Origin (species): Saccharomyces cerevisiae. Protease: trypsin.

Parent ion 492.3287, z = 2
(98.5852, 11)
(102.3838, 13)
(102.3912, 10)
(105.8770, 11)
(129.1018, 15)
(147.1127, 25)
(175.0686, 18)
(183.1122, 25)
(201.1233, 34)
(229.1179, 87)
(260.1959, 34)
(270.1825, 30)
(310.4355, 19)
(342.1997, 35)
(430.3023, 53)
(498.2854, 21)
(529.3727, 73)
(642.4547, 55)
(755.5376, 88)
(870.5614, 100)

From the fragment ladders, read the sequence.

The neutral mass is 982.643 Da for the 2+ precursor at m/z 492.3287.

y series, reading in from the C-terminus, initial value water plus a proton (19.018):
y1 147.1127: +128.0949 = K
y2 260.1959: +113.0832 = L/I
y4 430.3023: +170.1064 = possibly A + V, or G + L/I (order not shown)
y5 529.3727: +99.0704 = V
y6 642.4547: +113.0820 = L/I
y7 755.5376: +113.0829 = L/I
y8 870.5614: +115.0238 = D
Intact peptide (MH+) less the final y ion: 113.09 = L/I

The b series is read from the N-terminus and starts from a proton (1.007):
b2 229.1179: +228.1106 = possibly D + L/I, or E + V, or M + P (order not shown)
b3 342.1997: +113.0818 = L/I

Together the steps give LDLLV[gap 170.1064]LK, with each open stretch written as its mass. Any L could be I.

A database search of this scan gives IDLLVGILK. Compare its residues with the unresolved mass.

- GI: calculated 170.106, observed 170.1064
Peptide mass: 982.643 Da (calculated).

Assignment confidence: confident
Marked peaks: 147.1127 is y1; 260.1959 is y2; 430.3023 is y4; 529.3727 is y5; 642.4547 is y6; 755.5376 is y7; 870.5614 is y8; 229.1179 is b2; 342.1997 is b3; 129.1018 is y1-H2O; 201.1233 is a2; 270.1825 is int LVG